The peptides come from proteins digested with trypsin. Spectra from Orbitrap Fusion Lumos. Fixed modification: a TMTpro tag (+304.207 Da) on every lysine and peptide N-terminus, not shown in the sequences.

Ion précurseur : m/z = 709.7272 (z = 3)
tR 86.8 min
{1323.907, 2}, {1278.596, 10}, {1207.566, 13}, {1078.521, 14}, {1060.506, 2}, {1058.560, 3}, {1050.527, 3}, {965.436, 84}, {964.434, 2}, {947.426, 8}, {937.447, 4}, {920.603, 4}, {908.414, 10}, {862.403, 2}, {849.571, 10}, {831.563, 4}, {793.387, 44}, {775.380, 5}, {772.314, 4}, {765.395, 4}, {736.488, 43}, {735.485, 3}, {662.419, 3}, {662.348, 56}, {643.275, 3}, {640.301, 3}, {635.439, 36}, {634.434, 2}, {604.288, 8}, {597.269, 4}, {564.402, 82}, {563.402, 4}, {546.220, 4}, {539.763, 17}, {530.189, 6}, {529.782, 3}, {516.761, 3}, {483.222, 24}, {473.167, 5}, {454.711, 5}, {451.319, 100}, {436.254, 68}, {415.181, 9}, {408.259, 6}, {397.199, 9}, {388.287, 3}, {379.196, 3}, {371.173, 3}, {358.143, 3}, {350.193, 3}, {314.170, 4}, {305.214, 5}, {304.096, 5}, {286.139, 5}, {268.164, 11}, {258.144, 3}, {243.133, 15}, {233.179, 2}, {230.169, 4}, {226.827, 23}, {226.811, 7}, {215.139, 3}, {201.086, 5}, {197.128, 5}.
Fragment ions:
- 451.319: y1 +K
- 564.402: y2 +I
- 635.439: y3 +A
- 736.488: y4 +T
- 849.571: y5 +L
- 920.603: y6 +A
- 436.254: b1 +M
- 662.348: b3 +PE
- 793.387: b4 +M
- 908.414: b5 +N[Deamidated]
- 965.436: b6 +G
- 1078.521: b7 +L
- 1207.566: b8 +E
- 1278.596: b9 +A
- 831.563: y5-H2O
- 775.380: b4-H2O
- 947.426: b6-H2O
- 1060.506: b7-H2O
- 408.259: a1
- 765.395: a4
- 937.447: a6
- 1050.527: a7
- 197.128: internal-LT-H2O
- 201.086: internal-EA
- 215.139: internal-LT
- 243.133: internal-LE
- 286.139: internal-N[Deamidated]GL
- 304.096: internal-MN[Deamidated]G
- 314.170: internal-LEA
- 358.143: internal-PEM
- 415.181: internal-N[Deamidated]GLE
- 473.167: internal-PEMN[Deamidated]
- 530.189: internal-PEMN[Deamidated]G
- 643.275: internal-PEMN[Deamidated]GL
- 305.214: whole tag
Suggested sequence: MPEMN[Deamidated]GLEALTAIK 0.50; alternatively MPEMN[Deamidated]GIEALTAIK 0.50
The I/L forms fit the peaks equally well.